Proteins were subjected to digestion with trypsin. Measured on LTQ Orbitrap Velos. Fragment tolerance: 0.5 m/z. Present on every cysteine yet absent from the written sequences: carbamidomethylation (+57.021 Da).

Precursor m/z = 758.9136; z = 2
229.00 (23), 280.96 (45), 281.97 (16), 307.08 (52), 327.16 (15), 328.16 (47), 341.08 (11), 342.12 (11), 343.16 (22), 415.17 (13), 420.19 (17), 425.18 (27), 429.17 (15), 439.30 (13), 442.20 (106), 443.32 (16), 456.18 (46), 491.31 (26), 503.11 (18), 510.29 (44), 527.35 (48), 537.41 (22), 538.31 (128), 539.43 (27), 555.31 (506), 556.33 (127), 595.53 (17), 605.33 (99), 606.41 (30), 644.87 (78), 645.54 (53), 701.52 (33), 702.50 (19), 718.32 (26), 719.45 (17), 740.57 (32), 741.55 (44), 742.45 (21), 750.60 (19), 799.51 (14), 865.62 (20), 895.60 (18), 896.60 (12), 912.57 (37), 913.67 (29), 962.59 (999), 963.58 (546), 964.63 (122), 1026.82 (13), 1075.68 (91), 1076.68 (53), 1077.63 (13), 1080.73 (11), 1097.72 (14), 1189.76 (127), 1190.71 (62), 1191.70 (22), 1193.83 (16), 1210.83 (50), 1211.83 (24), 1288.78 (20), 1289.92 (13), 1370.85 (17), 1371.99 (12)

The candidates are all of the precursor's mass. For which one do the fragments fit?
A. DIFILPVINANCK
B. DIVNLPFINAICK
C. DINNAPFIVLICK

B: DIVNLPFINAICK. Matched b and y ion counts: 9 for A, 24 for B and 10 for C.

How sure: 99%
Assigned peaks:
b2 229.00
y2 307.08
b3 328.16
b4-NH3 425.18
b4 442.20
b4 13C 443.32
y4 491.31
a5 527.35
b5-H2O 537.41
b5-NH3 or y9++ 538.31
b5 555.31
b5 13C 556.33
y5 605.33
y5 13C 606.41
y11++ 644.87
y6 718.32
b8 912.57
y8 962.59
y8 13C 963.58
y9 1075.68
y9 13C 1076.68
y10 1189.76
y10 13C 1190.71
b11 1210.83
b11 13C 1211.83